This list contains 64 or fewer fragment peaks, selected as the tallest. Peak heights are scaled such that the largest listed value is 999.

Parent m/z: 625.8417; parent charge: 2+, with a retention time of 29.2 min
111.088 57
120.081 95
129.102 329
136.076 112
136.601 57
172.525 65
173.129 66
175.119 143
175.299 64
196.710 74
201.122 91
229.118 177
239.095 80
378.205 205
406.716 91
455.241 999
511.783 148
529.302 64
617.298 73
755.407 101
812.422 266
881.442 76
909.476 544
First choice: LDLPGPEEKPR (99%)
Modifications: none | Calculated mass: 1249.6667 Da | Explained intensity: 71% | Taxon: Aspergillus brasiliensis | Stretches of unproven order: L1-D2, P6-E7, E8-P10
Peak annotations: 175.119 is y1 | 201.122 is a2 | 229.118 is b2 | 378.205 is y6++ | 406.716 is y7++ | 455.241 is y8++ | 511.783 is y9++ | 529.302 is y4 | 755.407 is y6 | 812.422 is y7 | 909.476 is y8

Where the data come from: Biological source: Aspergillus brasiliensis CBS 101740. Experimental condition: strain: CBS 101740; material: conidia; treatment: pulsed light; dose: 1.24 J/cm2. Protease for the digest: trypsin. Acquisition instrument: Q Exactive HF.